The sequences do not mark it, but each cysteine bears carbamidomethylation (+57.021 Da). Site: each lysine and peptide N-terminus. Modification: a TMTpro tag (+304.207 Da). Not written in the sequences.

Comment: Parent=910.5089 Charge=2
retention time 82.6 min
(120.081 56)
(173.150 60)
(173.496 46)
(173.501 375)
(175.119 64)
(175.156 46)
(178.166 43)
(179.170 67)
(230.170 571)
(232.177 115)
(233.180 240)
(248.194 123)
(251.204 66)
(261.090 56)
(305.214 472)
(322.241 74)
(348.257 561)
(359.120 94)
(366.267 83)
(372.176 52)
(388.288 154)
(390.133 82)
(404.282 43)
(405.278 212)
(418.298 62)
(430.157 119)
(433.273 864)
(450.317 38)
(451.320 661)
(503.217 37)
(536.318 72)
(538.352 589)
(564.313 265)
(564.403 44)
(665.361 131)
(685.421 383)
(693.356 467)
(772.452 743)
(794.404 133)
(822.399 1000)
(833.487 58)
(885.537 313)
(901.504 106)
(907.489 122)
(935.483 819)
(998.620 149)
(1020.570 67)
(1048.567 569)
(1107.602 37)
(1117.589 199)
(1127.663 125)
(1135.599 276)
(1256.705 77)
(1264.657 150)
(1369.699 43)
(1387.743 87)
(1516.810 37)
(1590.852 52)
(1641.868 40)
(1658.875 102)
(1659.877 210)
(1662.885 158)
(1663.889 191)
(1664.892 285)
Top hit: QMEELLSFSK
Certainty: 99%
Chemical formula: C69[13C]14H136N14[15N]4O24S | Theoretical neutral mass: 1819.0047 Da | Precursor error: -0.8 ppm | Cleavages seen: 9 of 9 | Neutral mass: 1819.003 Da
Annotated peaks: immonium F = 120.08 | int(ME) = 261.09 | whole tag = 305.21 | int(EEL) = 372.18 | int(MEE) = 390.13 | a1 = 405.28 | b1 = 433.27 | y1 = 451.32 | int(MEEL) = 503.22 | a2 = 536.32 | y2 = 538.35 | b2 = 564.31 | a3 = 665.36 | y3 = 685.42 | b3 = 693.36 | y4 = 772.45 | a4 = 794.40 | b4 = 822.40 | y5 = 885.54 | parent-H2O^2 = 901.50 | a5 = 907.49 | b5 = 935.48 | y6 = 998.62 | a6 = 1020.57 | b6 = 1048.57 | a7 = 1107.60 | b7-H2O = 1117.59 | y7 = 1127.66 | b7 = 1135.60 | y8 = 1256.71 | b8-H2O = 1264.66 | b9 = 1369.70 | y9 = 1387.74

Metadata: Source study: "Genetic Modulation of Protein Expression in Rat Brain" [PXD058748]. Species sampled: Rattus norvegicus. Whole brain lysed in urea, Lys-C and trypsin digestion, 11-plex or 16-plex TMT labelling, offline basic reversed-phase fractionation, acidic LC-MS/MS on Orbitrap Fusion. Conditions of this sample: material: whole brain. The protease used was trypsin. Spectra from Orbitrap Fusion, fragmentation method HCD.